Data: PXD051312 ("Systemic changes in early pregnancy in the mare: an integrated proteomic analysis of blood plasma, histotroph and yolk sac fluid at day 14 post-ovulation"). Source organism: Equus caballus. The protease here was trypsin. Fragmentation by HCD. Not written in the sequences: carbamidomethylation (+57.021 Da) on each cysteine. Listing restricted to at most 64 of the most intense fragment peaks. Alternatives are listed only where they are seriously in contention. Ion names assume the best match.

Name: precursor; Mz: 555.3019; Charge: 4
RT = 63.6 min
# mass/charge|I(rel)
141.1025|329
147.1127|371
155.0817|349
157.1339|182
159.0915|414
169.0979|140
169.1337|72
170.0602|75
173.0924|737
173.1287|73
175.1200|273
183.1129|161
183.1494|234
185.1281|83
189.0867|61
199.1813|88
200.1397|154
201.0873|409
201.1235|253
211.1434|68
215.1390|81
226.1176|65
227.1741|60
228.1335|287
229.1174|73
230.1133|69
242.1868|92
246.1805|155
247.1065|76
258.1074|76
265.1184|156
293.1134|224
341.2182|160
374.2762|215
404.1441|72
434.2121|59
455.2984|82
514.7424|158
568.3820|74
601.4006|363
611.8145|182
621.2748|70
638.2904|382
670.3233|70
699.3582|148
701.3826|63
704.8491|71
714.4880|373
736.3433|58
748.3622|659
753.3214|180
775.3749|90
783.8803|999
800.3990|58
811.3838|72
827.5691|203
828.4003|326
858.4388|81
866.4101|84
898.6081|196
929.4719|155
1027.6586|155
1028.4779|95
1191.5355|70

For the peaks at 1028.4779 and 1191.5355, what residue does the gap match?
The gap amounts to 163.0576; the matching residue is tyrosine (Y) at residue mass 163.0633.

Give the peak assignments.
147.1127: y1 | 173.0924: a2 | 201.0873: b2 | 230.1133: a3 | 246.1805: y2 | 258.1074: b3 | 341.2182: internal-LLN | 374.2762: y3 | 455.2984: internal-NIKV | 514.7424: b9^2+ | 601.4006: y5 | 670.3233: b6 | 714.4880: y6 | 800.3990: b14-H2O^2+ | 827.5691: y7 | 866.4101: b15^2+ | 898.6081: y8 | 1027.6586: y9 | 1028.4779: b9 | 1191.5355: b10

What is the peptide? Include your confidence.
AEGQRQTQEYEALLNIKVK
Confidence: 0.99

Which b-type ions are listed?
b2, b3, b6, b9, b10 and b15.

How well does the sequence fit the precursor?
From the calculated m/z, 555.3011, an error of +1.4 ppm follows.

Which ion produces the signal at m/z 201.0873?
Ion: b2. m/z: 201.0873. Corresponds to the first 2 residues (AE), charge 1+.